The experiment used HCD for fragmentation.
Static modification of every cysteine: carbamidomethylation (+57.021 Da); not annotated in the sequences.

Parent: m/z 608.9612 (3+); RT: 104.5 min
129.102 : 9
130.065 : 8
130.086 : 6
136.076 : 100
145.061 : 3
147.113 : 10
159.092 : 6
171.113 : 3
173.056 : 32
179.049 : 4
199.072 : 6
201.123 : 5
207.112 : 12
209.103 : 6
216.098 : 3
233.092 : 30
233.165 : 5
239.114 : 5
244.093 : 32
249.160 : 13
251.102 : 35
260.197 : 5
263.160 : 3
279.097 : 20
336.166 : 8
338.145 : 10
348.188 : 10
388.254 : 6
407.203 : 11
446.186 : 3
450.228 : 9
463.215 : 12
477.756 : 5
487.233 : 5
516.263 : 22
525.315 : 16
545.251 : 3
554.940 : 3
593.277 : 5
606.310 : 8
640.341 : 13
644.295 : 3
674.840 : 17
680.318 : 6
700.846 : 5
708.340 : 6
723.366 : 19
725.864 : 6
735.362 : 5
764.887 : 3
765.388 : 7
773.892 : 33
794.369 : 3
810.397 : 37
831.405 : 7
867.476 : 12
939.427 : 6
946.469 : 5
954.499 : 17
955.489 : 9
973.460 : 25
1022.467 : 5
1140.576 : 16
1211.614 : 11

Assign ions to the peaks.
y1 +K at 147.11; y2 +L at 260.20; y3 +Q at 388.25; y4 +H at 525.32; y4++ at 263.16; y5 +D at 640.34; y8 +GGL at 867.48; y9 +S at 954.50; y9++ at 477.76; y10 +W at 1140.58; y11 +A at 1211.61; y11++ at 606.31; y12++ +H at 674.84; y14++ +PT at 773.89; y14+++ at 516.26; y15++ +D at 831.41; b2 +YD at 279.10; b11++ at 593.28; y1-H2O at 129.10; y1-NH3 at 130.09; y14-H2O++ at 764.89; a2 at 251.10; int SG at 145.06; int GL at 171.11; int HA at 209.10; int TH at 239.11; int PTH at 336.17; int PTHA at 407.20; int PTHAWS at 680.32; Imm-Y at 136.08; Imm-W at 159.09

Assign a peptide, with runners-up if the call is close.
YDPTHAWSGGLDHQLK, high, 99%
Probably co-isolated: DGAYSLFDNSK (2+, m/z 608.78): b2 at 173.06; b3 at 244.09; y3 at 348.19; y4 at 463.22; y6 at 723.37; y7 at 810.40; y8 at 973.46